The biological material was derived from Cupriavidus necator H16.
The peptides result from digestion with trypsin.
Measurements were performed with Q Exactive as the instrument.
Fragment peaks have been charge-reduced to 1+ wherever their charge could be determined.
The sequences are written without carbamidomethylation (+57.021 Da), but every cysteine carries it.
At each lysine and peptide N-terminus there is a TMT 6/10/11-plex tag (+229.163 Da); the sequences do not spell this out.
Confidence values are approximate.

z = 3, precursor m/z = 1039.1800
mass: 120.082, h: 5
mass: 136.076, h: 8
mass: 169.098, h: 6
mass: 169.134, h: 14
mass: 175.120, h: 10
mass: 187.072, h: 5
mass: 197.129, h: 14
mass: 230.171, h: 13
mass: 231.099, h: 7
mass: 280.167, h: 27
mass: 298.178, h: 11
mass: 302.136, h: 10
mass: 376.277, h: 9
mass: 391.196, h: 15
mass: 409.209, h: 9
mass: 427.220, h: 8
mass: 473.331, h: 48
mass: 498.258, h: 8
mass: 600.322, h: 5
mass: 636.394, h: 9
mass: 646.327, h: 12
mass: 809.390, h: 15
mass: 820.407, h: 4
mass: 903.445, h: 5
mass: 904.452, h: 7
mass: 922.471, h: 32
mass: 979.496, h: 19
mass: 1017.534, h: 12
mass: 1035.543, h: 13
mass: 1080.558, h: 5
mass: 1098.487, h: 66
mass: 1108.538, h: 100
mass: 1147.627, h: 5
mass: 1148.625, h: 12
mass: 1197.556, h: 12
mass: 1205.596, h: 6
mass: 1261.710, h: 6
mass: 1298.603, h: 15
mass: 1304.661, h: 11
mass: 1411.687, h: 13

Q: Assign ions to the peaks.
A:
175.12	y1 +R
391.20	y3 +SQ[Deamidated]
1098.49	y9
1197.56	y10 +V
1298.60	y11 +T
1411.69	y12 +I
646.33	b4
809.39	b5 +Y
922.47	b6 +L
979.50	b7 +G
1108.54	b8 +E
1205.60	b9 +P
1304.66	b10 +V
169.10	int. PA
169.13	int. PV-CO
187.07	int. GE
197.13	int. PV
231.10	int. TE
280.17	int. PVT-H2O
298.18	int. PVT
302.14	int. TEA
427.22	int. EPVT
498.26	int. PVTEA
120.08	Imm-F
136.08	Imm-Y
230.17	intact tag

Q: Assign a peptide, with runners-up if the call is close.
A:
- TAEDYLGEPVTEAVITVPAYFNDSQ[Deamidated]R, 95%

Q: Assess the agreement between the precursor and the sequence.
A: m/z calculated: 1039.1818. Resulting error: -1.8 ppm.

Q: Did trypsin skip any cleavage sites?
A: It has none.

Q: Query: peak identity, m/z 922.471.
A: You are looking at b6 at m/z 922.471, which corresponds to the first 6 residues (TAEDYL), charge 1+.